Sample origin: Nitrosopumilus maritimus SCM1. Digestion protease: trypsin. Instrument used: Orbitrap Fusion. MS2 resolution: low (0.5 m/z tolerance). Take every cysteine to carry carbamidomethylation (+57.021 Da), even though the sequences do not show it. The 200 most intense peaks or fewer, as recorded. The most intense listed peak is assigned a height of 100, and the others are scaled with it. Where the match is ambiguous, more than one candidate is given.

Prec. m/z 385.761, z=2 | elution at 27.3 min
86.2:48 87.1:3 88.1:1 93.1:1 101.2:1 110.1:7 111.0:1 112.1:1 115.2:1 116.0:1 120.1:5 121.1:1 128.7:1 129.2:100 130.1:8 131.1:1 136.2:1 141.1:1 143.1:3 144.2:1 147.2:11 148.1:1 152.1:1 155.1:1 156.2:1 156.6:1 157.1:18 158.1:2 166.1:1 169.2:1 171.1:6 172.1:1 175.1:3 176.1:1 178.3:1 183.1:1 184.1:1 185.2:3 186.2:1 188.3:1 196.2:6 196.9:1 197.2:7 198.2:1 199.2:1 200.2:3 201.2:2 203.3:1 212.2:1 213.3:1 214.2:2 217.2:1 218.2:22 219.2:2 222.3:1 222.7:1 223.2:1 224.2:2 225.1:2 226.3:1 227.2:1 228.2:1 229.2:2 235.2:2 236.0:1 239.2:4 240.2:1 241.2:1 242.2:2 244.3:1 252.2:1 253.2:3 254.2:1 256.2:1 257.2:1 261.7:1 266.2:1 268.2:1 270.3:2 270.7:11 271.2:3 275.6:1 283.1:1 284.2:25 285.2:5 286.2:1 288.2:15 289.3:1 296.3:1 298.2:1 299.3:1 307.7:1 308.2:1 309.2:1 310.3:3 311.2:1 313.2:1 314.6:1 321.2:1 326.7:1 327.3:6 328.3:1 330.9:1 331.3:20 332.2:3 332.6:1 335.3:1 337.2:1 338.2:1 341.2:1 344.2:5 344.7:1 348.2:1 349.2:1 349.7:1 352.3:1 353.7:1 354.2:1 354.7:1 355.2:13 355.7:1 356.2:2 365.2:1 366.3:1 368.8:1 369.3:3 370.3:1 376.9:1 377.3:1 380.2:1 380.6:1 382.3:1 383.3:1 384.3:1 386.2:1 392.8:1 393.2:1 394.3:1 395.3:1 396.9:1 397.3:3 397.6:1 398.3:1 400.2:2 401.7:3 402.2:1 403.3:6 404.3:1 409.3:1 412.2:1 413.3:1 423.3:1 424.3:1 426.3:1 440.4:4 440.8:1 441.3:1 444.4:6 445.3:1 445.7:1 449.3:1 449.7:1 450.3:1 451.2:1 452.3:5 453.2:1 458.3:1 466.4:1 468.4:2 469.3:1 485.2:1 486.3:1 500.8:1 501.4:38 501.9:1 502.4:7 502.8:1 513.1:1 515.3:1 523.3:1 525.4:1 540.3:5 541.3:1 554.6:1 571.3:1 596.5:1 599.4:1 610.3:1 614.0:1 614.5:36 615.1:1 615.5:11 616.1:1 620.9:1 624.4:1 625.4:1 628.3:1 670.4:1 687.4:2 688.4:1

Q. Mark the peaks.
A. 147.2 y1 +K | 218.2 y2 +A | 331.3 y3 +L | 444.4 y4 +I | 501.4 y5 +G | 614.5 y6 +L | 157.1 b2 +GV | 270.3 b3 +L | 327.3 b4 +G | 440.4 b5 +I | 200.2 y2-H2O | 129.2 a2 | 242.2 a3 | 86.2 imm(L/I) | 445.3 y4 M+1

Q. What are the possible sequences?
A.
* GVLGILAK (0.99)

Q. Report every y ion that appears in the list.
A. y1, y2, y3, y4, y5 and y6.

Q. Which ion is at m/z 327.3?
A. m/z 327.3, ion b4, the first 4 residues (GVLG), charge 1+.

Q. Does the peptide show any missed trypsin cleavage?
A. The peptide contains none.

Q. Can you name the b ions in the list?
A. b2, b3, b4 and b5.